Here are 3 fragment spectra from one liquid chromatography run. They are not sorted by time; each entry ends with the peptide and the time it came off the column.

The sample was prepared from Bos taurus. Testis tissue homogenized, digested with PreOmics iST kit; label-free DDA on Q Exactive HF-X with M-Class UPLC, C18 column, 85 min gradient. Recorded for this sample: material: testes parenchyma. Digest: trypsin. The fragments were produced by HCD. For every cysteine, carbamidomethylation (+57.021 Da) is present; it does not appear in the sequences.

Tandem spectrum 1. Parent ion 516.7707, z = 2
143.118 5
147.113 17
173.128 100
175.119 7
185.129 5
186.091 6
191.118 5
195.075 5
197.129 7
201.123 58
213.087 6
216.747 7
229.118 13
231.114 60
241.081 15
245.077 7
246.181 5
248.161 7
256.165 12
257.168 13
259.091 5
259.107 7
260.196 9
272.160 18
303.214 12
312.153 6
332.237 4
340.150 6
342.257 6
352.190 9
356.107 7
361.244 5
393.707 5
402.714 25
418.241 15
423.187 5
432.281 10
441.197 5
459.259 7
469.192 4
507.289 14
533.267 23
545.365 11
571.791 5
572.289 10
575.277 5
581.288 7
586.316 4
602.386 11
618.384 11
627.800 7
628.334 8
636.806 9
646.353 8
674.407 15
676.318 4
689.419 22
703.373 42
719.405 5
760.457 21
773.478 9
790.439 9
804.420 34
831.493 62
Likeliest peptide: DLTGIDDRK (0.99)
Assigned peaks: 147.113 y1, 303.214 y2, 418.241 y3, 533.267 y4, 646.353 y5, 703.373 y6, 352.190 y6²⁺, 804.420 y7, 402.714 y7²⁺, 459.259 y8²⁺, 229.118 b2, 393.707 y7-H2O²⁺, 312.153 b3-H2O, 201.123 a2, 272.160 LTG internal
Retention time: 51.7 min

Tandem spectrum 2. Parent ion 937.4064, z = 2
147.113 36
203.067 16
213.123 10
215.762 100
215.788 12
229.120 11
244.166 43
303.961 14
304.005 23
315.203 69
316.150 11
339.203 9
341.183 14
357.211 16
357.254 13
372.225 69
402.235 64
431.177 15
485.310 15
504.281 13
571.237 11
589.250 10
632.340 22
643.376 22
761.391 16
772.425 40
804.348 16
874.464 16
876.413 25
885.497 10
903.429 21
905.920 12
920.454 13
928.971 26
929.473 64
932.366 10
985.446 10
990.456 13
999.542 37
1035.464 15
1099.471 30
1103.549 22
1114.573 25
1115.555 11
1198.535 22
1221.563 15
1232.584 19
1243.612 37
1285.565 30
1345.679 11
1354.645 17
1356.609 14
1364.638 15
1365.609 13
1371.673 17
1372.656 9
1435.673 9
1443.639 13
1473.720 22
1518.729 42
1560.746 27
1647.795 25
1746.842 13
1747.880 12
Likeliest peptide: SDLDSASVDSDM[Oxidation]YDLPK (0.99)
Assigned peaks: 147.113 y1, 244.166 y2, 357.254 y3, 1099.471 y9, 1198.535 y10, 1285.565 y11, 1356.609 y12, 1443.639 y13, 203.067 b2, 316.150 b3, 431.177 b4, 589.250 b6, 1035.464 y9-CH4SO, 1221.563 y11-CH4SO, 571.237 b6-H2O
Retention time: 56.7 min

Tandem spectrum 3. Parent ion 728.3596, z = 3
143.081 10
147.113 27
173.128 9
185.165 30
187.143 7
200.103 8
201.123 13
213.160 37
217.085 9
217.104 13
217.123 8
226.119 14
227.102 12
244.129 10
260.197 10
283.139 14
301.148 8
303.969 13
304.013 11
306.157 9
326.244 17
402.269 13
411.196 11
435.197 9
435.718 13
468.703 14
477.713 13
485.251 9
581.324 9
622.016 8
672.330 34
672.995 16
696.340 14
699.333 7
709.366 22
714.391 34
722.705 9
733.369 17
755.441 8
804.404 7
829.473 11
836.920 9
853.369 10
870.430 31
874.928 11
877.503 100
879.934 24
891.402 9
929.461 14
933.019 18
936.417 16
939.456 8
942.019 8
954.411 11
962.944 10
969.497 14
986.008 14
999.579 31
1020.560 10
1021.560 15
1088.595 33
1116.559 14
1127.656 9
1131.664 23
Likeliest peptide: PAHEMGMVTIFVHDTDAALK (0.99)
Assigned peaks: 147.113 y1, 260.197 y2, 402.269 y4, 733.369 y7, 870.430 y8, 435.718 y8²⁺, 969.497 y9, 485.251 y9²⁺, 1116.559 y10, 874.928 y16²⁺, 939.456 y17²⁺, 672.330 y18³⁺, 306.157 b3, 435.197 b4, 853.369 b8, 954.411 b9, 477.713 b9²⁺, 891.402 b16²⁺, 936.417 b9-H2O, 468.703 b9-H2O²⁺
Retention time: 89.1 min